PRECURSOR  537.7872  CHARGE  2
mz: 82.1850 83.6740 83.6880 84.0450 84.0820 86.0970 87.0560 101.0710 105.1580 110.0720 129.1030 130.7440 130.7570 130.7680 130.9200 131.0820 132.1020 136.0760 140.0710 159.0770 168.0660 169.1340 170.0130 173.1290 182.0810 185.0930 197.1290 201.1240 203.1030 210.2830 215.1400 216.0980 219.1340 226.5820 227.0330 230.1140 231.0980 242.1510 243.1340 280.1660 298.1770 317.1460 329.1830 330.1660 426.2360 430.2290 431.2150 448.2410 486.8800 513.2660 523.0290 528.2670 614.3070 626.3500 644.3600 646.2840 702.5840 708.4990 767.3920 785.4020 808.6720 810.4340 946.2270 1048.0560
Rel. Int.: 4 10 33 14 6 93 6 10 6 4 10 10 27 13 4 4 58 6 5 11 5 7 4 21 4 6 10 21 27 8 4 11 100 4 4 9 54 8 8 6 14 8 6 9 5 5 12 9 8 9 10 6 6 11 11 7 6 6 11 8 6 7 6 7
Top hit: TEVTPVTGASL
Conf.: very high
PTMs: none
Theoretical neutral mass: 1073.5605 Da
Mass error: -0.6 ppm
Intensity explained: 65%
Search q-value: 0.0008
Protein match: Double-stranded RNA-specific adenosine deaminase (ADAR, P55265)
Protein positions: 805-815
Organism: Homo sapiens
Neutral mass: 1073.560 Da
What each peak is:
- imm(E-H2O), 84.0450
- imm(L/I), 86.0970
- int TG-CO, 131.0820
- y1, 132.1020
- int TG, 159.0770
- int PV-CO, 169.1340
- int PV, 197.1290
- y2-H2O, 201.1240
- a2, 203.1030
- int GAS, 216.0980
- y2, 219.1340
- int TGA, 230.1140
- b2, 231.0980
- int VTP-H2O, 280.1660
- int VTP, 298.1770
- int TGAS, 317.1460
- y4-H2O, 329.1830
- b3, 330.1660
- int PVTGA, 426.2360
- y5-H2O, 430.2290
- b4, 431.2150
- y5, 448.2410
- int PVTGAS, 513.2660
- b5, 528.2670
- y7-H2O, 626.3500
- y7, 644.3600
- b8-H2O, 767.3920
- b8, 785.4020

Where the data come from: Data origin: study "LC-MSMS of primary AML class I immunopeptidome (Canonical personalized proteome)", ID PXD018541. The origin of the sample is Homo sapiens. The study sought tumor-specific antigens for an anti-leukemia vaccine by deep profiling of MHC class I-presented peptides from primary acute myeloid leukemia samples of 19 patients. Immunopeptidomes were searched against personalized canonical proteomes derived from each patient's RNA sequencing. One patient sample was expanded as a xenograft tumor in immunodeficient mice. Conditions of this sample: material: leukemic blasts; clinical group: acute myeloid leukemia; extract: MHC class I peptides. Enzyme: none (no digestion step). The spectra were recorded on Q Exactive HF.